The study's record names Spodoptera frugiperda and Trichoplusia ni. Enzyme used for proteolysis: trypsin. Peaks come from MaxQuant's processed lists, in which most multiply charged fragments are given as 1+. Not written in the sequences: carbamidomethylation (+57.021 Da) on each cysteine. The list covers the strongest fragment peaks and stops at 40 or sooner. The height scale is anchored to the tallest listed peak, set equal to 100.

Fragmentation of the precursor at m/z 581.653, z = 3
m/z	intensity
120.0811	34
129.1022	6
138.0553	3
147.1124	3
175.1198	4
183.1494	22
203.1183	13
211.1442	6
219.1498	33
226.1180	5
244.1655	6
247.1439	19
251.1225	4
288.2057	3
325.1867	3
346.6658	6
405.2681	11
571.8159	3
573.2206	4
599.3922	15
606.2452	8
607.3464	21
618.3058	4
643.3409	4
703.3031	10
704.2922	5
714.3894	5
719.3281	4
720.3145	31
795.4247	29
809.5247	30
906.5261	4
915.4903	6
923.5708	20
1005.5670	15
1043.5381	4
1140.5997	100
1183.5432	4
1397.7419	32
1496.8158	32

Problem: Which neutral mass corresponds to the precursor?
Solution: 1741.937 Da, calculated as (m/z − 1.00728) × 3.

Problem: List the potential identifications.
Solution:
  VFVGSLPQGSKPEELR 99%

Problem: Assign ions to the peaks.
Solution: 120.0811 (imm F); 175.1198 (y1); 183.1494 (internal-LP-CO); 211.1442 (internal-LP); 219.1498 (a2); 226.1180 (internal-PQ); 247.1439 (b2); 288.2057 (y2); 643.3409 (y5); 915.4903 (y8); 1043.5381 (y9); 1140.5997 (y10); 1397.7419 (y13); 1496.8158 (y14)

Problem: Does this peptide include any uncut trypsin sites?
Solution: No.

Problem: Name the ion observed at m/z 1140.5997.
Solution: m/z: 1140.5997 | Ion: y10 | Description: the last 10 residues (PQGSKPEELR), charge 1+